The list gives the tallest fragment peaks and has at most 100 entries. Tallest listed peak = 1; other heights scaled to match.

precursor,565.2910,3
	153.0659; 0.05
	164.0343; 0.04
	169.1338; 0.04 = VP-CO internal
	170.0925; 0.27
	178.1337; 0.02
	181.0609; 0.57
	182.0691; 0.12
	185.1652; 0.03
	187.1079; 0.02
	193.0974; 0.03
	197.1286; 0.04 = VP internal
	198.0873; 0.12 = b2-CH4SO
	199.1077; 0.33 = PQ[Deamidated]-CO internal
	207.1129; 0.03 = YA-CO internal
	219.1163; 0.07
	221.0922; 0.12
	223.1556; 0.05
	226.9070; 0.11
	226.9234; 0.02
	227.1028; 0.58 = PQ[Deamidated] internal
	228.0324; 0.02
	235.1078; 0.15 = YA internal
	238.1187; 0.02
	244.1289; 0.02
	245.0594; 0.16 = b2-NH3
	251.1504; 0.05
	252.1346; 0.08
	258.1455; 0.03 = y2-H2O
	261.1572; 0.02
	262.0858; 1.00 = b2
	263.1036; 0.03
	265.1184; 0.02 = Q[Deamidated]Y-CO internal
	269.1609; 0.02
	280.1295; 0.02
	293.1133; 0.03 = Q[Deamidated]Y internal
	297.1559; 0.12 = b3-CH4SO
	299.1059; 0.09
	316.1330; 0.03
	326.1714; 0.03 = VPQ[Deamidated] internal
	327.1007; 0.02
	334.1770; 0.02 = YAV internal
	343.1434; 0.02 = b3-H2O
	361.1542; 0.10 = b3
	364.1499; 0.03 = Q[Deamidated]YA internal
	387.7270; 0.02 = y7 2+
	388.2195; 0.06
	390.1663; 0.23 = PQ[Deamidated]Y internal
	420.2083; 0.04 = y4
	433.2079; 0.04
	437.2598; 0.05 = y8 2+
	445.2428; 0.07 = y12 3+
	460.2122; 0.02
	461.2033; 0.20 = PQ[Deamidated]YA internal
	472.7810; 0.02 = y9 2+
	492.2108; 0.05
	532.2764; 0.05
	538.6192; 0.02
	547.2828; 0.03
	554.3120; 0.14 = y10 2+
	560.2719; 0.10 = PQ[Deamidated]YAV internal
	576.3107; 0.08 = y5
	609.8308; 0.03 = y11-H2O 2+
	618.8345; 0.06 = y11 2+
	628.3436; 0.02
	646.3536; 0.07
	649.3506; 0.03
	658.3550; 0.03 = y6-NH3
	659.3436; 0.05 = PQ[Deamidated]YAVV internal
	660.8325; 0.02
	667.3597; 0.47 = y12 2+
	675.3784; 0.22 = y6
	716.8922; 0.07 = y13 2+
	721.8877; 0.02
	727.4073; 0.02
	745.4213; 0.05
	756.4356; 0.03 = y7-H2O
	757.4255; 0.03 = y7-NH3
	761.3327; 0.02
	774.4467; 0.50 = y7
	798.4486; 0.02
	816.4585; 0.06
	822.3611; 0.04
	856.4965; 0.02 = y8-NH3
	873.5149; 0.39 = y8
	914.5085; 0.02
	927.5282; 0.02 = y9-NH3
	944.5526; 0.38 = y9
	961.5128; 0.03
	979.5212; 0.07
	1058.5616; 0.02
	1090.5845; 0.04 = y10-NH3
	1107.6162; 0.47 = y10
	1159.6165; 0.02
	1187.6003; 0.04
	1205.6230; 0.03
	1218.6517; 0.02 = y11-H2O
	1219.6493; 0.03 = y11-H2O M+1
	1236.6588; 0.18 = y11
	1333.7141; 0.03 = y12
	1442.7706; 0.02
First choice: NM[Oxidation]VPQ[Deamidated]YAVVVRSGEK
ID confidence: 99%
Modified residues: oxidation on M2 and deamidation on Q5 | Mass error: +0.4 ppm | Backbone bonds with an ion: 10 of 14 | Protein: Sodium/potassium-transporting ATPase subunit alpha (A4LAB2) | Protein positions: 168-182 | Measured neutral mass: 1692.851 Da

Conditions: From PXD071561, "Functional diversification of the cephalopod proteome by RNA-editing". Source organism: Doryteuthis pealeii. Multi-protease digestion; acetyl-lysine, ADP-ribosylation remnant (snake venom phosphodiesterase) and ubiquitin remnant enrichments with matching abundance runs; LC-MS/MS on an Orbitrap Exploris 480. Proteolysis: trypsin. Spectra from Orbitrap Exploris 480, fragmentation method HCD.